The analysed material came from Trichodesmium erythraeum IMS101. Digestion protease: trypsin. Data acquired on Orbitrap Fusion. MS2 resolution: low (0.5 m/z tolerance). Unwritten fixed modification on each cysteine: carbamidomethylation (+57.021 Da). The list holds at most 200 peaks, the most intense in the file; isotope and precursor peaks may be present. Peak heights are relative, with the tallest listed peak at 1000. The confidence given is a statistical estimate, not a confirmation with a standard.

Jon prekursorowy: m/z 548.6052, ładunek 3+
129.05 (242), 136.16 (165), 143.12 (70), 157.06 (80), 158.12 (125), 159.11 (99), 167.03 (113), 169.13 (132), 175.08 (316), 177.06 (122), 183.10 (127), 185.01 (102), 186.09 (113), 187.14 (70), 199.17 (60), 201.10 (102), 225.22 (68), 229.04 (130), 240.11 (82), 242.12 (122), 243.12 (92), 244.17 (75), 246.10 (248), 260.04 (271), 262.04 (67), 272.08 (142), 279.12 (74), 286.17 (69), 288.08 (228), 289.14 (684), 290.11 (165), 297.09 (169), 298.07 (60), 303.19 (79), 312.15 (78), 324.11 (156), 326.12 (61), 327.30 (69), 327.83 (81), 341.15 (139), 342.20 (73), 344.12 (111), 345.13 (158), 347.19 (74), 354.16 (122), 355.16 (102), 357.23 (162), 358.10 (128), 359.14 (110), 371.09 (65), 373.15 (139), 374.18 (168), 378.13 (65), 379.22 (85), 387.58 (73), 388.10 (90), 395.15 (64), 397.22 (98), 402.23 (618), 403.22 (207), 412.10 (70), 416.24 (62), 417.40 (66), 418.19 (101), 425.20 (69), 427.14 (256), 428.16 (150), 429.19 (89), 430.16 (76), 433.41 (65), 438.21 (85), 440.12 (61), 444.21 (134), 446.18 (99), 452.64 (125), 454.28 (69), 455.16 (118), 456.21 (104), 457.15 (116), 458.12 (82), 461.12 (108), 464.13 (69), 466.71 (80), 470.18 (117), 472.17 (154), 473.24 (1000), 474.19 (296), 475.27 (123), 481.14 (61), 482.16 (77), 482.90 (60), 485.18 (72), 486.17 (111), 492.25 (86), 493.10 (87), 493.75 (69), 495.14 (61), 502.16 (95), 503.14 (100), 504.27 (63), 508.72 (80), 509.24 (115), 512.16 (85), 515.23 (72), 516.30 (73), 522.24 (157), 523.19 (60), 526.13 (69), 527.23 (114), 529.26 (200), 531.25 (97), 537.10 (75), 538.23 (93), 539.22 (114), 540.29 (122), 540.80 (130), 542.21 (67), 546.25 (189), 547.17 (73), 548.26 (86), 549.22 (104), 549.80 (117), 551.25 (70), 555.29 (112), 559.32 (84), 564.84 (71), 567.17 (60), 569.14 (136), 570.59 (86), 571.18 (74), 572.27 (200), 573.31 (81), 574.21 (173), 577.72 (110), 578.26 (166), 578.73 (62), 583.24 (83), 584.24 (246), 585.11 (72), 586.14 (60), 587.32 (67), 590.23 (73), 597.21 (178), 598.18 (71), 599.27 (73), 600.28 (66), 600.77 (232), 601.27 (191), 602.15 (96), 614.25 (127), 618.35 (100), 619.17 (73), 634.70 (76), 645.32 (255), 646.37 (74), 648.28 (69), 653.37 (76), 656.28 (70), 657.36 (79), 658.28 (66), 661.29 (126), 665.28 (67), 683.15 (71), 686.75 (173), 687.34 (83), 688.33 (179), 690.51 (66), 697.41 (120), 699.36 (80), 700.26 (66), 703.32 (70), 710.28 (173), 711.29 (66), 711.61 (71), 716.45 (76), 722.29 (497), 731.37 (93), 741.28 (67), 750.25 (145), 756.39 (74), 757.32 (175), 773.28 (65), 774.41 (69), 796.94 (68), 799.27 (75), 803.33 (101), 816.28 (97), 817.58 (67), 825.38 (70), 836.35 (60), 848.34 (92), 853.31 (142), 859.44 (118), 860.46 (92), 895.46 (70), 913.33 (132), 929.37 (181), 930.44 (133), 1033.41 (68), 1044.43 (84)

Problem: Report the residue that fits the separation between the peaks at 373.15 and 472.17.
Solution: That is a gap of 99.02, so it matches valine (V) (residue mass 99.07).

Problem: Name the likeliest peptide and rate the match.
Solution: GSDLVQGGAGDDVALGGR (confidence 99%)

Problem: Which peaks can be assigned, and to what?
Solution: 157.06 (y1-H2O); 175.08 (y1); 260.04 (b3); 272.08 (y3-NH3); 289.14 (y3); 373.15 (b4); 402.23 (y4); 403.22 (y4 isotope); 472.17 (b5); 473.24 (y5); 474.19 (y5 isotope); 555.29 (y6-NH3); 572.27 (y6); 573.31 (y6 isotope); 583.24 (b6-NH3); 657.36 (b7); 687.34 (y7); 859.44 (y9); 1044.43 (y12)

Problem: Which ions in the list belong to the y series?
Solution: y1, y3, y4, y5, y6, y7, y9 and y12.

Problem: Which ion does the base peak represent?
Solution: The ion observed at m/z 473.24 is y5. It represents the last 5 residues (ALGGR), charge 1+.

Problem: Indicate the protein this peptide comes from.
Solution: Hemolysin-type calcium-binding region (Tery_2710, Q111C6), residues 140 to 157.